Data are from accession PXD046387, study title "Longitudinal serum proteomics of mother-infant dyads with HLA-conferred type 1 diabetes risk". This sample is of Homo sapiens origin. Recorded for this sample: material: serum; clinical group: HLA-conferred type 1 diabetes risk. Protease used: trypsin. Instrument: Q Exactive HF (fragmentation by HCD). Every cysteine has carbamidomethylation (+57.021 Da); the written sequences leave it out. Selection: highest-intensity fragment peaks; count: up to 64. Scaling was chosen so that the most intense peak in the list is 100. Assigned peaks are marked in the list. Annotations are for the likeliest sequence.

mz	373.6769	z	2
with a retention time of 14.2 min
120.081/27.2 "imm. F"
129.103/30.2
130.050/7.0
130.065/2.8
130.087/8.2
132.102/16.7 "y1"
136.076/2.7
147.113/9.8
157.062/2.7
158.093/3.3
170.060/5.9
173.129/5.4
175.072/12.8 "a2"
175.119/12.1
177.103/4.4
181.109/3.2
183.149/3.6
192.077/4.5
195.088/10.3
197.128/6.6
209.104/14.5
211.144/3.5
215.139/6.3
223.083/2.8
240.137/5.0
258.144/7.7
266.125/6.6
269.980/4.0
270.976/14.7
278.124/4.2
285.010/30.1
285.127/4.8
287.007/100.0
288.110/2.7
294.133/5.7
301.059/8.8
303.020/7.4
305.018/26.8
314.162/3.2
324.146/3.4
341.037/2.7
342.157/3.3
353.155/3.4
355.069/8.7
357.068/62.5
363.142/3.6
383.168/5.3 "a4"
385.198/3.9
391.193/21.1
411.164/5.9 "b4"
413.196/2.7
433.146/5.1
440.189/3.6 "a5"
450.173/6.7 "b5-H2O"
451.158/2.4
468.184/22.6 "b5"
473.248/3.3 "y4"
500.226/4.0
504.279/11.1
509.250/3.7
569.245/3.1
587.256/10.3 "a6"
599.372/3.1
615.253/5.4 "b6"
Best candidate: DSAHGFL [45%] or other [55%]
Neutral mass: 745.339 Da